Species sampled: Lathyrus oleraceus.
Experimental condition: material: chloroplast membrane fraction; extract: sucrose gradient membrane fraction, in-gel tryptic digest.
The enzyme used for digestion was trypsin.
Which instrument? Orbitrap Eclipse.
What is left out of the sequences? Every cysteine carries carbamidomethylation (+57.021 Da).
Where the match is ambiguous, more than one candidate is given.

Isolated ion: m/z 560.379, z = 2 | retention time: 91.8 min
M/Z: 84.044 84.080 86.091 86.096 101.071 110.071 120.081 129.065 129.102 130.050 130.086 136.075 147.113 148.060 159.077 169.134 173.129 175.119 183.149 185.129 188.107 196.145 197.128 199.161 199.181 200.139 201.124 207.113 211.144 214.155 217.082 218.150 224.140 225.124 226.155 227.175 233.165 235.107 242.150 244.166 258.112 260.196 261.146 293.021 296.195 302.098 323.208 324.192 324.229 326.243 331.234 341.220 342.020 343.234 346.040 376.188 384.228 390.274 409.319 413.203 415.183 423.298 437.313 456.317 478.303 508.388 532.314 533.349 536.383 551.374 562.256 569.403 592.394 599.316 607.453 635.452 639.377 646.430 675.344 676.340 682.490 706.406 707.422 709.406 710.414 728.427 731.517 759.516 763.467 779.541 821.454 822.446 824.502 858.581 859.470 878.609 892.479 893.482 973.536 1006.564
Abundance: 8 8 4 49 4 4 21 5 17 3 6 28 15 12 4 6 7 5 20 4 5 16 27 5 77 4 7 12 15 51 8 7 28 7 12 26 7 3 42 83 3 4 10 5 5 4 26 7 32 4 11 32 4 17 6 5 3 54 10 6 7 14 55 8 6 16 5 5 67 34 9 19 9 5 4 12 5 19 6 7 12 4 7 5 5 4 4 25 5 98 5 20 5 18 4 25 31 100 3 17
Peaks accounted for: y(1) 147.113 | y(2) 244.166 | y(3) 343.234 | y(4) 456.317 | y(5) 569.403 | y(6) 682.490 | y(7) 779.541 | y(7)^2 390.274 | y(8) 878.609 | b(2) 242.150 | b(3) 341.220 | y(1)-H2O 129.102 | y(1)-NH3 130.086 | y(2)-H2O 226.155 | b(2)-H2O 224.140 | b(2)-NH3 225.124 | b(3)-H2O 323.208 | b(3)-NH3 324.192 | b(5)-H2O 533.349 | b(6)-H2O 646.430 | b(7)-H2O 759.516 | b(8)-H2O 858.581 | a(1) 101.071 | a(2) 214.155 | p-H2O^2 551.374 | int(VP-CO) 169.134 | int(PL-CO) 183.149 | int(VP) 197.128 | int(LL-CO) 199.181 | int(PL) 211.144 | int(LL) 227.175 | int(PLL) 324.229 | int(LLV) 326.243 | int(LVPL) 423.298 | int(PLLL) 437.313 | int(PLLLV) 536.383 | imm(Q-NH3) 84.044 | imm(K-NH3) 84.080 | imm(L/I) 86.096
Peptide: QLVPLLLVPK
Probability: 0.99
PTMs: none; Formula: C55H98N12O12; Theoretical neutral mass: 1118.7427 Da; Bonds covered: 8 of 9; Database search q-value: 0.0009; From protein: Enoyl reductase (ER) domain-containing protein (KIW84_034681, A0A9D4XZ89); Position in protein: 271-280; Organism: Pisum sativum; Observed mass: 1118.743 Da; Order taken from the database: Q1-L2